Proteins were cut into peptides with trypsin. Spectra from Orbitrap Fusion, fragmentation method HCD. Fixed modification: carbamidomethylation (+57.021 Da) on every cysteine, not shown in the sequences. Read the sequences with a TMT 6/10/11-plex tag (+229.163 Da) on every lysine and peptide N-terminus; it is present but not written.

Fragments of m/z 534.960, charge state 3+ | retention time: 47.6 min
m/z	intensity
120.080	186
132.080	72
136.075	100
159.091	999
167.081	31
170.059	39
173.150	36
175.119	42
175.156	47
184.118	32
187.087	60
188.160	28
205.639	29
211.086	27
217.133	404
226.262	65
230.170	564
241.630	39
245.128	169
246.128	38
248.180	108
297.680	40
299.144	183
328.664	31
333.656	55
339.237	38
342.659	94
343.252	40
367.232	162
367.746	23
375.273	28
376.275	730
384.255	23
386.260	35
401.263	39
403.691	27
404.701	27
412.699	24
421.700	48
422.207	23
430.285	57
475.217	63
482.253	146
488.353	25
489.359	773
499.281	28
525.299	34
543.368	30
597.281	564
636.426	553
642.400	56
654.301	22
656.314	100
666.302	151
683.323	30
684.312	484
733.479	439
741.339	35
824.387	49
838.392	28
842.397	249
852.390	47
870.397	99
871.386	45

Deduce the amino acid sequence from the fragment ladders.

Precursor record: m/z 534.960 | charge 3+ | neutral mass 1601.858 Da.

We read the y series from the C-terminus, starting from water plus a proton (19.018):
y1 376.275: +357.257 = K(+229.16)
y2 489.359: +113.084 = L/I
y3 636.426: +147.067 = F
y4 733.479: +97.053 = P
Gap between the last y ion and the whole peptide (MH+): 869.39 = a gap (residues unknown)

b series | from N-terminus | start H+ (1.007):
b1 367.232: +366.225 = H with the terminal +229.16
b2 482.253: +115.021 = D
b3 597.281: +115.028 = D
b4 684.312: +87.031 = S
b5 870.397: +186.085 = W

For the matched peptide, HDDSWPFLK, the calculated mass is 1601.861 Da. Telling L from I takes more than these masses.

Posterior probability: 0.99
Interpreted peaks:
mz,ion
120.08,immonium F
159.09,immonium W
184.12,b1^2
217.13,internal PF-28
230.17,intact tag
241.63,b2^2
245.13,internal PF
299.14,b3^2
333.66,b4-18^2
339.24,a1
342.66,b4^2
367.23,b1
376.28,y1
475.22,b6-18^2
482.25,b2
489.36,y2
597.28,b3
636.43,y3
656.31,a4
666.30,b4-18
684.31,b4
733.48,y4
842.40,a5
870.40,b5